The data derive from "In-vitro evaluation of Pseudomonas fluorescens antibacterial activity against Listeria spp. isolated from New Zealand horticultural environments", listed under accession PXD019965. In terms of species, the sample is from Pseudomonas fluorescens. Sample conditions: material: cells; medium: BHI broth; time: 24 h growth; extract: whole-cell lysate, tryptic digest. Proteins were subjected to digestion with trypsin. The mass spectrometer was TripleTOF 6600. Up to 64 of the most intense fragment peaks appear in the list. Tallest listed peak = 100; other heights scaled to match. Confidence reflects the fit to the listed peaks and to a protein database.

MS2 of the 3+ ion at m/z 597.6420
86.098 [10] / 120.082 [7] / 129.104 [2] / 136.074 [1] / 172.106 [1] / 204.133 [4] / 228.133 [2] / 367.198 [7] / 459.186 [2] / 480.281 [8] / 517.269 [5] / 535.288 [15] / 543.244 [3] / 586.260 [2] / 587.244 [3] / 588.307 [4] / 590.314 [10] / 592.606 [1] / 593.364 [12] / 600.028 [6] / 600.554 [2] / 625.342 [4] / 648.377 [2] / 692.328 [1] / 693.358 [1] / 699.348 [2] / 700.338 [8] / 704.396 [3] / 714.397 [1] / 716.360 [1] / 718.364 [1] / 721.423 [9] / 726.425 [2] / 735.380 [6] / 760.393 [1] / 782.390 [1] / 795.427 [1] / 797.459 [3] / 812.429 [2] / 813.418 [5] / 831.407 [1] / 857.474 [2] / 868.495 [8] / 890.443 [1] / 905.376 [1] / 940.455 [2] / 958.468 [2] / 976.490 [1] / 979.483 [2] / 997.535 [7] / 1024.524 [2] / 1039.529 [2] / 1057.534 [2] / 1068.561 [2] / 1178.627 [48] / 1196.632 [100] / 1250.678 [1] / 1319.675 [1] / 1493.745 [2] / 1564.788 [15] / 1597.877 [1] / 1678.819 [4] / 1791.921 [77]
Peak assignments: 204.133 = y2 +GK, 535.288 = y5 +PSF, 648.377 = y6 +L, 795.427 = y7 +F, 782.390 = y14^2+, 228.133 = b2 +IN, 543.244 = b5 +AED, 517.269 = y5-18, 86.098 = Imm-L/I, 120.082 = Imm-F
Hits: {"INAEDPKNNFLPSFGK": 0.90}
Chemical formula: C81H123N21O25; Monoisotopic mass: 1789.8999 Da; Mass error: +2.4 ppm; Bond coverage: 6 of 15; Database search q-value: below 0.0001; Neutral mass: 1789.904 Da; Residues whose order the peaks leave open: I1-N2, A3-D5, P6-N9, P12-F14, G15-K16